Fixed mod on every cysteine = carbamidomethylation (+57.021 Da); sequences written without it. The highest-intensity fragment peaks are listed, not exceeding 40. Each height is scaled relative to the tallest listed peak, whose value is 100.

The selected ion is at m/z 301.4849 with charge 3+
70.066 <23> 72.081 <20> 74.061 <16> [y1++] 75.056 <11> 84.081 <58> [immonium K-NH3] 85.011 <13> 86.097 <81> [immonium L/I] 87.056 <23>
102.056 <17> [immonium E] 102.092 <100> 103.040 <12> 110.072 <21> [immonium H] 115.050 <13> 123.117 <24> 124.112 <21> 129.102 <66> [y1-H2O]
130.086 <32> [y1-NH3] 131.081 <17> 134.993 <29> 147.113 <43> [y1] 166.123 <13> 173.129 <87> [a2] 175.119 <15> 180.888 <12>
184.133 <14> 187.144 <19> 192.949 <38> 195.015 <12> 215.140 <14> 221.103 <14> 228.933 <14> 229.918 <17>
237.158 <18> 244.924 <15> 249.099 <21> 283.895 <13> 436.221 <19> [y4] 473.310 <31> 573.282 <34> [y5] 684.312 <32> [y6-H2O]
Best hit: SLEHASMK (90%)
Elemental formula: C37H63N11O13S
Theoretical neutral mass: 901.4328 Da
Error: +0.1 ppm
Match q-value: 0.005
Protein match: CTP synthase 2 (URA8, P38627)
Taxon: Saccharomyces cerevisiae

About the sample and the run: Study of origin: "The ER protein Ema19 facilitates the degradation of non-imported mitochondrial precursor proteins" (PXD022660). Species listed for the study: Chlamydomonas reinhardtii and Saccharomyces cerevisiae. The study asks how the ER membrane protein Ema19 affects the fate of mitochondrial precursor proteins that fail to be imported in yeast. Sample conditions: material: cell lysate; medium: full medium with 2% glucose; extract: GFP-Trap co-immunoprecipitation, on-bead tryptic digest. Digestion enzyme: trypsin. MS used: Q Exactive HF. Peaks come from MaxQuant's processed lists, in which most multiply charged fragments are given as 1+.